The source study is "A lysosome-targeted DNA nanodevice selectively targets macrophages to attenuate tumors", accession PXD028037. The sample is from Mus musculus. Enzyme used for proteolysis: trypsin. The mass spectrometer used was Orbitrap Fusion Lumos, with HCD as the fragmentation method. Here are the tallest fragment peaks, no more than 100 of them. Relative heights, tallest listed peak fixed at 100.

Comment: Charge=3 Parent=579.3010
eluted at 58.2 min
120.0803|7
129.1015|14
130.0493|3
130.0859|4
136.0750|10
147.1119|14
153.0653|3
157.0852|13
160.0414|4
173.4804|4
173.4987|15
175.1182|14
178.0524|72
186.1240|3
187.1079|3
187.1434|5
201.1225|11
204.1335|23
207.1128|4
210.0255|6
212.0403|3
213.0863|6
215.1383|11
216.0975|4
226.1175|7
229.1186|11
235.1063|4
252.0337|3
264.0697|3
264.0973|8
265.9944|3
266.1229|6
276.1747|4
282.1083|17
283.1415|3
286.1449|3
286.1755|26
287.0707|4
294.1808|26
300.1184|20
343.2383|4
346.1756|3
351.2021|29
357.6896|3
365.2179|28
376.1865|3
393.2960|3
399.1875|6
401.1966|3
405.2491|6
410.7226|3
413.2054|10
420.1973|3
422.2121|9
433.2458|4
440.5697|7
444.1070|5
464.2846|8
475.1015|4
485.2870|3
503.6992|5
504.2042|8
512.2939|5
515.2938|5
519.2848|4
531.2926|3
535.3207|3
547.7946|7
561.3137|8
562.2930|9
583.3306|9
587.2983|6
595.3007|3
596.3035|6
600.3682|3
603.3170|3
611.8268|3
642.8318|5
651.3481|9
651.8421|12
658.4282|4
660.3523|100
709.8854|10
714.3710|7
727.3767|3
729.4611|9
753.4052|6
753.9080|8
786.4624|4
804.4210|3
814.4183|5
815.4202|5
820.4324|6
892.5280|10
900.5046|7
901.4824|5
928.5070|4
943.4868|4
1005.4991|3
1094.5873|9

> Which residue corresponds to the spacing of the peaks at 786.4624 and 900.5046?
The gap equals 114.0422 and corresponds to asparagine (N), which has a residue mass of 114.0429.

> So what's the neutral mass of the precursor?
By the relation M = (m/z − 1.00728) × 3, M is 1734.881 Da.

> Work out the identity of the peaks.
129.1015 is y1-H2O, 130.0493 is b1, 130.0859 is y1-NH3, 147.1119 is y1, 213.0863 is b2-H2O, 283.1415 is internal PQG, 300.1184 is b3-H2O, 343.2383 is y3, 399.1875 is b4-H2O, 420.1973 is internal PQGH, 519.2848 is y8(2+), 547.7946 is y9(2+), 603.3170 is y10-NH3(2+), 611.8268 is y10(2+), 651.3481 is y11-H2O(2+), 651.8421 is y11-NH3(2+), 660.3523 is y11(2+), 709.8854 is y12(2+), 753.4052 is y13(2+), 753.9080 is y13(2+) 13C, 786.4624 is y6, 900.5046 is y7, 1094.5873 is y9

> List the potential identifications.
  [Acetyl]-STSVPQGHNWTRPVK (confidence 0.99)
Likely also present: AGHYAASVIIR, charge 2, m/z 579.33; its peaks: 175.1182 is y1, 266.1229 is b3, 658.4282 is y6, 729.4611 is y7, 892.5280 is y8